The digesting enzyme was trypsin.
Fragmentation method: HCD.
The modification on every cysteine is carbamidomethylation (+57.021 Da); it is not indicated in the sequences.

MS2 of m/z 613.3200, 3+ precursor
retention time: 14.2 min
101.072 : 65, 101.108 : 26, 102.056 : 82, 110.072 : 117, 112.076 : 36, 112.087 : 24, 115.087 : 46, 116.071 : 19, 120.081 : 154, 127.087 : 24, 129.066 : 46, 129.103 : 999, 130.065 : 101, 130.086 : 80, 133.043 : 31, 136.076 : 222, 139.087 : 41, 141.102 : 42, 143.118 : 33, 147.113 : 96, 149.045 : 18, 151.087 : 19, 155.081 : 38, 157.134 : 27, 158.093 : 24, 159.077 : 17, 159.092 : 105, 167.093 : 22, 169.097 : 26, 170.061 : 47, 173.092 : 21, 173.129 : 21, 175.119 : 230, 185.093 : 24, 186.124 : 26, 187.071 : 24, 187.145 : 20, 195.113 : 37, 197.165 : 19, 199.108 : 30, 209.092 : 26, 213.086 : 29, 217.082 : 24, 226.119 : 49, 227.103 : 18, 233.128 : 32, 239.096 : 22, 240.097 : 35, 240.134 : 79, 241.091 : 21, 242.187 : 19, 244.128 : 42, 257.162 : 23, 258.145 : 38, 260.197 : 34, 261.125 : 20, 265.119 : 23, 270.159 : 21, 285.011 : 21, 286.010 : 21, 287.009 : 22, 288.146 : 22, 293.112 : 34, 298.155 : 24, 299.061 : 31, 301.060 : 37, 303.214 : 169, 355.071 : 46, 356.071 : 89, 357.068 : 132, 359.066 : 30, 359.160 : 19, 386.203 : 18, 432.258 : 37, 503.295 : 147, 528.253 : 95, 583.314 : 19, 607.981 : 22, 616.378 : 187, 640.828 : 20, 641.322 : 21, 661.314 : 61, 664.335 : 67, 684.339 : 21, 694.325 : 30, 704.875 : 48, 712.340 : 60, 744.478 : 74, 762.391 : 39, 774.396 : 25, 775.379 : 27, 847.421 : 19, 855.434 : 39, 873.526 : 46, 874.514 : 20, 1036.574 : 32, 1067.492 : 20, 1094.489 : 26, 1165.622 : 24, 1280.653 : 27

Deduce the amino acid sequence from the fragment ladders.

For precursor m/z 613.3200 and charge 3+: neutral mass 1836.938 Da.

The y ladder begins at 19.018 (water plus a proton) and is read from the C-terminus:
y1 175.119: +156.101 = R
y2 303.214: +128.095 = K
y3 432.258: +129.044 = E
y4 503.295: +71.037 = A
y5 616.378: +113.083 = L/I
y6 744.478: +128.100 = K
y7 873.526: +129.048 = E
y8 1036.574: +163.048 = Y
y9 1165.622: +129.048 = E
y10 1280.653: +115.031 = D
Gap between the last y ion and the whole peptide (MH+): 557.29 = a gap of unknown composition

The steps fix [557.29]DEYEKLAEKR, where a mass stands for residues that they leave open. Mass does not tell L from I, so L stands for either.

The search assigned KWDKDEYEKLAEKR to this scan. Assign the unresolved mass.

KWDK weighs 557.296, for the gap of 557.29.
Total: 1836.937 Da calculated, 1836.938 Da from the precursor.

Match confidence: 99%
Fragment matches: 101.108: a_1, 102.056: imm. E, 112.087: imm. R-17, 136.076: imm. Y, 158.093: b_2^2, 159.092: imm. W, 175.119: y_1, 298.155: b_2-17, 303.214: y_2, 432.258: y_3, 503.295: y_4, 583.314: y_9^2, 616.378: y_5, 640.828: y_10^2, 704.875: y_11^2, 744.478: y_6, 762.391: y_12^2, 855.434: y_13^2, 873.526: y_7, 1036.574: y_8, 1094.489: b_8, 1165.622: y_9, 1280.653: y_10